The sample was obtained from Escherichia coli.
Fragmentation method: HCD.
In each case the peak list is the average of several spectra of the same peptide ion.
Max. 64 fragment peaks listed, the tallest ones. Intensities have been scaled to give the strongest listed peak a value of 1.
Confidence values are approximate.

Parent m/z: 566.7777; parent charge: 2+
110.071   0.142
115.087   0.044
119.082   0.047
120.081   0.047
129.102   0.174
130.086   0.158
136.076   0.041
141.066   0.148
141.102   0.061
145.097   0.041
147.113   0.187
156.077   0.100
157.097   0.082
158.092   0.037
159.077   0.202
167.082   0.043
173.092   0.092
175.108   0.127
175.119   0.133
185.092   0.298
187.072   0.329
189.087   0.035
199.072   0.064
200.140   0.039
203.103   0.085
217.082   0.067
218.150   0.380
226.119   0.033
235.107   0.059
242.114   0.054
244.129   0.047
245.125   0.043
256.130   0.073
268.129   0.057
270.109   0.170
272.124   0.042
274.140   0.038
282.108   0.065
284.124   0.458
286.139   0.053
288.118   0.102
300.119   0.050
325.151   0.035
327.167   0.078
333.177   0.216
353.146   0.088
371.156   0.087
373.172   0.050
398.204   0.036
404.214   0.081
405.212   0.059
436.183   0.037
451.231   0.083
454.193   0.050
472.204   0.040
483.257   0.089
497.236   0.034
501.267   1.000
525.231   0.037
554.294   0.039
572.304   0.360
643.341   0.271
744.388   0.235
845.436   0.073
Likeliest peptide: ADTTTAAPADAK (very strong)
Chemical formula: C46H77N13O20
Intensity explained: 75%
Bonds covered: 10 of 11
From protein: Periplasmic chaperone Spy (spy, P77754)
Species: Escherichia coli
Order taken from the database: A1-D2
Interpreted peaks: y1 = 147.113, y2 = 218.150, y3 = 333.177, y4 = 404.214, y5 = 501.267, y6 = 572.304, y7 = 643.341, y8 = 744.388, y9 = 845.436, b2 = 187.072, b3 = 288.118, y1-H2O = 129.102, y1-NH3 = 130.086, y2-H2O = 200.140, y5-H2O = 483.257, y6-H2O = 554.294, b3-H2O = 270.109, b4-H2O = 371.156, b5-H2O = 472.204, a2 = 159.077, internal TA-CO = 145.097, internal TA = 173.092, internal TT-CO = 175.108, internal TT-H2O = 185.092, internal DT-CO = 189.087, internal DT-H2O = 199.072, internal TT = 203.103, internal DT = 217.082, internal TAA-H2O = 226.119, internal TAA = 244.129, internal TTA-H2O = 256.130, internal TTA = 274.140, internal PAD = 284.124